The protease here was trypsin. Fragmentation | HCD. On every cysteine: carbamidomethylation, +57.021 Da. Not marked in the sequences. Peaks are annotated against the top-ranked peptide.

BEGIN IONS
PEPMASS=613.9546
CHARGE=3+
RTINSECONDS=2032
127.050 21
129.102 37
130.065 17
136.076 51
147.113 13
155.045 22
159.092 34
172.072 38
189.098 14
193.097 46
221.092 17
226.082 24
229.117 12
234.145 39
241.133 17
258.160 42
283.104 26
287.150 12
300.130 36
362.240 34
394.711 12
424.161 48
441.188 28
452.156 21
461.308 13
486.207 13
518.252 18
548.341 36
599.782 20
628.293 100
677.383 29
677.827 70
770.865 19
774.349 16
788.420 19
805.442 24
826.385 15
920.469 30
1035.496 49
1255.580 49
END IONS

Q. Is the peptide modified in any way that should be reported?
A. No, there is none to report.

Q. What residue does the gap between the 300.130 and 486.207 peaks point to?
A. Gap of 186.077 observed, consistent with residue mass 186.079 for tryptophan (W).

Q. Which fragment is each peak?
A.
- 147.113: y1+
- 234.145: y2+
- 362.240: y3+
- 461.308: y4+
- 548.341: y5+
- 677.383: y6+
- 805.442: y7+
- 920.469: y8+
- 1035.496: y9+
- 518.252: y9++
- 599.782: y10++
- 1255.580: y11+
- 628.293: y11++
- 677.827: y12++
- 770.865: y13++
- 172.072: b2+
- 300.130: b3+
- 486.207: b4+
- 129.102: y1-H2O+
- 788.420: y7-NH3+
- 394.711: y7-NH3++
- 826.385: y14-NH3++
- 155.045: b2-NH3+
- 283.104: b3-NH3+
- 193.097: internal-GY-CO
- 221.092: internal-GY
- 136.076: Y immonium
- 159.092: W immonium

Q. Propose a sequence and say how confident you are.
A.
1) GNQWVGYDDQESVKSK [firm]

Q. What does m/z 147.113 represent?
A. m/z 147.113 corresponds to y1+, i.e. the last residue (K), charge 1+.

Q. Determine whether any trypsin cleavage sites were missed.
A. Number missed: 1, directly after K14.